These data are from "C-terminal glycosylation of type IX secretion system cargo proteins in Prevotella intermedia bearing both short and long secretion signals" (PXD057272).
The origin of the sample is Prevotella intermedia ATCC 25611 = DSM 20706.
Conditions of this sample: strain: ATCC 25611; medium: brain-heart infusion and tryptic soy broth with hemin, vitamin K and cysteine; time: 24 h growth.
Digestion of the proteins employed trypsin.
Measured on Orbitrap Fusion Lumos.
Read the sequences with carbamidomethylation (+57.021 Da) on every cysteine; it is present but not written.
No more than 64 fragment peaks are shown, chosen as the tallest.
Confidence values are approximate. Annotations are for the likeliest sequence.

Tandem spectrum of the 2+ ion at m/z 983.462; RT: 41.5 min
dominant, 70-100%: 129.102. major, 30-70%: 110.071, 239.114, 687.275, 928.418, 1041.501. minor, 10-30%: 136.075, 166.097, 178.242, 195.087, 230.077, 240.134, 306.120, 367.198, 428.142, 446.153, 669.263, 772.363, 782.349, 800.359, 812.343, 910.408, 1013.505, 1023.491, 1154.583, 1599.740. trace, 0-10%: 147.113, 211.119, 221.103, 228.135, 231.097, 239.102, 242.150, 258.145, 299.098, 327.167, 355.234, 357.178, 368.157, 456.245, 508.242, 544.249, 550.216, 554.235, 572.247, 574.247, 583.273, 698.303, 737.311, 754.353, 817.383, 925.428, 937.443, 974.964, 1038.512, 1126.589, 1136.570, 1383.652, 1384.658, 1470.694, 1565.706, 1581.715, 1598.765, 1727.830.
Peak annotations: 239.102 is y2; 367.198 is y3; 583.273 is y5; 698.303 is y6; 812.343 is y7; 925.428 is y8; 1038.512 is y9; 1598.765 is y14; 239.114 is b2; 368.157 is b3; 572.247 is b5; 687.275 is b6; 800.359 is b7; 928.418 is b8; 1041.501 is b9; 1154.583 is b10; 1383.652 is b12; 1470.694 is b13; 1599.740 is b14; 1727.830 is b15; 221.103 is b2-H2O; 554.235 is b5-H2O; 669.263 is b6-H2O; 782.349 is b7-H2O; 910.408 is b8-H2O; 1023.491 is b9-H2O; 1136.570 is b10-H2O; 1581.715 is b14-H2O; 937.443 is b16-NH3^2+; 211.119 is a2; 544.249 is a5; 772.363 is a7; 1013.505 is a9; 1126.589 is a10; 228.135 is internal-IN; 230.077 is internal-ND; 231.097 is internal-TE; 240.134 is internal-EK-H2O; 242.150 is internal-IQ; 258.145 is internal-EK; 355.234 is internal-IQL; 357.178 is internal-DIQ; 446.153 is internal-NDSE; 456.245 is internal-LIND; 508.242 is internal-SEKY; 110.071 is H immonium; 136.075 is Y immonium; 1384.658 is b12 isotope
Candidates:
1) HTEGFDIQLINDSEKYG | 99%
Modified residues: none
Backbone bonds with an ion: 13 of 16
Species: Prevotella intermedia
Order taken from the database: H1-T2, G4-F5, Y16-G17